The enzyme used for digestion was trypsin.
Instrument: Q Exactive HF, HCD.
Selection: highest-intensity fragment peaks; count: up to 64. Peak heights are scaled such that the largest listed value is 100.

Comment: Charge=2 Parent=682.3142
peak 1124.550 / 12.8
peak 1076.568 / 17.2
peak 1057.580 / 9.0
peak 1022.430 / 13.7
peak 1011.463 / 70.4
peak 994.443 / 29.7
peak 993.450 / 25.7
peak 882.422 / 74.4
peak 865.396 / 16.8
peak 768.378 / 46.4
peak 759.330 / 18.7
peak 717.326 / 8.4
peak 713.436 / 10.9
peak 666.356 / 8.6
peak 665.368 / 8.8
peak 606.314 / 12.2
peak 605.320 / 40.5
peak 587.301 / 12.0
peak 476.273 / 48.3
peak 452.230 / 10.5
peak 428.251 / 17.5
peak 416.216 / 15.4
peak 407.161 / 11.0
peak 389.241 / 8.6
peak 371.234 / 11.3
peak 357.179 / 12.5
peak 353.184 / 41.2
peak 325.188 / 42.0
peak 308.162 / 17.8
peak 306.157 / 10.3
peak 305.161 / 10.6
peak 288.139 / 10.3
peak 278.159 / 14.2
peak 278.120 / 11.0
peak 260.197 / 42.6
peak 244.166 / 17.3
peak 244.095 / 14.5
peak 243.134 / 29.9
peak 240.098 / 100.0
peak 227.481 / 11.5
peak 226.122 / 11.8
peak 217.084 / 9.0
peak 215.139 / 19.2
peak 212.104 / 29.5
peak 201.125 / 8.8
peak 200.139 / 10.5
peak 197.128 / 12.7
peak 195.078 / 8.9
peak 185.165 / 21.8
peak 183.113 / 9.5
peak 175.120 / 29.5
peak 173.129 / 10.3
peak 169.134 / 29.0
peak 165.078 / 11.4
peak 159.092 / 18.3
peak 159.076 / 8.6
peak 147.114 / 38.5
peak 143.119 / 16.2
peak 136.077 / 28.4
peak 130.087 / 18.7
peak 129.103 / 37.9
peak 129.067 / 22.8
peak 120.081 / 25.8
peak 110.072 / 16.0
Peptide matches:
#1 [Gln->pyro-Glu]-QQIENYESELK - 0.90
Mods: cyclisation to pyroglutamate on the N-terminus | Calculated mass: 1362.6303 Da | Precursor mass error: -12.1 ppm | Share of listed intensity explained: 63% | Precursor neutral mass: 1362.614 Da | Residues whose order the peaks leave open: Q1-Q2
Ion assignments:
peak 1124.550 / 12.8 (y9)
peak 1076.568 / 17.2 (none)
peak 1057.580 / 9.0 (none)
peak 1022.430 / 13.7 (none)
peak 1011.463 / 70.4 (y8)
peak 994.443 / 29.7 (y8-NH3)
peak 993.450 / 25.7 (y8-H2O)
peak 882.422 / 74.4 (y7)
peak 865.396 / 16.8 (y7-NH3)
peak 768.378 / 46.4 (y6)
peak 759.330 / 18.7 (b6)
peak 717.326 / 8.4 (none)
peak 713.436 / 10.9 (none)
peak 666.356 / 8.6 (none)
peak 665.368 / 8.8 (none)
peak 606.314 / 12.2 (none)
peak 605.320 / 40.5 (y5)
peak 587.301 / 12.0 (y5-H2O)
peak 476.273 / 48.3 (y4)
peak 452.230 / 10.5 (none)
peak 428.251 / 17.5 (none)
peak 416.216 / 15.4 (none)
peak 407.161 / 11.0 (none)
peak 389.241 / 8.6 (y3)
peak 371.234 / 11.3 (y3-H2O)
peak 357.179 / 12.5 (IEN internal)
peak 353.184 / 41.2 (b3)
peak 325.188 / 42.0 (a3)
peak 308.162 / 17.8 (none)
peak 306.157 / 10.3 (none)
peak 305.161 / 10.6 (none)
peak 288.139 / 10.3 (none)
peak 278.159 / 14.2 (none)
peak 278.120 / 11.0 (none)
peak 260.197 / 42.6 (y2)
peak 244.166 / 17.3 (none)
peak 244.095 / 14.5 (EN internal)
peak 243.134 / 29.9 (IE internal)
peak 240.098 / 100.0 (b2)
peak 227.481 / 11.5 (none)
peak 226.122 / 11.8 (none)
peak 217.084 / 9.0 (ES internal)
peak 215.139 / 19.2 (IE-CO internal)
peak 212.104 / 29.5 (a2)
peak 201.125 / 8.8 (none)
peak 200.139 / 10.5 (none)
peak 197.128 / 12.7 (none)
peak 195.078 / 8.9 (none)
peak 185.165 / 21.8 (none)
peak 183.113 / 9.5 (none)
peak 175.120 / 29.5 (none)
peak 173.129 / 10.3 (none)
peak 169.134 / 29.0 (none)
peak 165.078 / 11.4 (none)
peak 159.092 / 18.3 (none)
peak 159.076 / 8.6 (none)
peak 147.114 / 38.5 (y1)
peak 143.119 / 16.2 (none)
peak 136.077 / 28.4 (immonium Y)
peak 130.087 / 18.7 (y1-NH3)
peak 129.103 / 37.9 (y1-H2O)
peak 129.067 / 22.8 (none)
peak 120.081 / 25.8 (none)
peak 110.072 / 16.0 (none)